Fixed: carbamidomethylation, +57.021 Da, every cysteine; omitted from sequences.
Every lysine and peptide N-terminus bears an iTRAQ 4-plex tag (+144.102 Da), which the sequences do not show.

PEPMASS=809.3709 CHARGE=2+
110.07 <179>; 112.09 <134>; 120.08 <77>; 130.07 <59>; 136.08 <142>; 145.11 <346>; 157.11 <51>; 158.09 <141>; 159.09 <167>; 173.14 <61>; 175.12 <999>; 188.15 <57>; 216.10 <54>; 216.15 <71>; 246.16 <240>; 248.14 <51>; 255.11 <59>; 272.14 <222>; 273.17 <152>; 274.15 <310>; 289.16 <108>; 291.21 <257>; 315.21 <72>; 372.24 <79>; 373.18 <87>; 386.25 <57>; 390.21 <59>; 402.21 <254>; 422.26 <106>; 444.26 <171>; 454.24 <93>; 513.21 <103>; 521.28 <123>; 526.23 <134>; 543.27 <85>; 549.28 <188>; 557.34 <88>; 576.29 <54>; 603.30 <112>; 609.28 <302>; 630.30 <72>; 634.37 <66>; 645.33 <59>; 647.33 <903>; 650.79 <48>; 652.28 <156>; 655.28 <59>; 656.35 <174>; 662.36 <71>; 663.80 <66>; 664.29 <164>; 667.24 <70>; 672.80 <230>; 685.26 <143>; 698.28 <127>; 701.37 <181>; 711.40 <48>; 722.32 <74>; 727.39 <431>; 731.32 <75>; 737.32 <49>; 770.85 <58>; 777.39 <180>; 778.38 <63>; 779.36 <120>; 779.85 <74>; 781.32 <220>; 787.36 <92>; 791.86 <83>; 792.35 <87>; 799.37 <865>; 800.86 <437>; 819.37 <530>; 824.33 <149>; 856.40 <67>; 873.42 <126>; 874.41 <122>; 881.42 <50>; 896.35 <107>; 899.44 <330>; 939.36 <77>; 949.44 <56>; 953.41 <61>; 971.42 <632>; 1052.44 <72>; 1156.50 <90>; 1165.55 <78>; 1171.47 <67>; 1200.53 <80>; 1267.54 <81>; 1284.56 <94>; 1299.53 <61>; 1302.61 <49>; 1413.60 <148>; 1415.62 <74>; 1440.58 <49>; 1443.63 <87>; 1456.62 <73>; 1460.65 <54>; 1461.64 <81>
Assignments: y(1) +R = 175.12 | y(2) +N = 289.16 | y(3) +T = 390.21 | y(4) +W = 576.29 | y(5) +A = 647.33 | y(7) +GD = 819.37 | y(11)++ = 672.80 | b(1) +E = 274.15 | b(2) +Q = 402.21 | b(3) +F = 549.28 | b(4) +L = 662.36 | b(5) +D(+21.98) = 799.37 | b(6) +G = 856.40 | b(7) +D = 971.42 | b(11) = 1443.63 | y(1)-H2O = 157.11 | y(1)-NH3 = 158.09 | y(2)-NH3 = 272.14 | y(3)-NH3 = 373.18 | y(5)-NH3 = 630.30 | y(8)-NH3 = 939.36 | y(9)-NH3 = 1052.44 | y(9)-H2O++ = 526.23 | y(11)-H2O++ = 663.80 | y(11)-NH3++ = 664.29 | b(4)-NH3 = 645.33 | b(7)-H2O = 953.41 | a(1) = 246.16 | a(3) = 521.28 | a(4) = 634.37 | precursor-NH3++ = 800.86 | TN internal = 216.10 | immonium R-NH3 = 112.09 | immonium F = 120.08 | immonium W = 159.09 | cleaved tag = 145.11
Peptide call: EQFLDGDAWTNR + a sodium ion in place of a proton (+21.982 Da) (site open), probability 0.90
Source protein: Calreticulin (Calr, P14211)
Position in protein: 25-36
Measured neutral mass: 1616.727 Da

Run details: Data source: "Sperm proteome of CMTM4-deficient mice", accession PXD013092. The biological source of the sample is Mus musculus. enzyme=trypsin. The mass spectrometer was Q Exactive.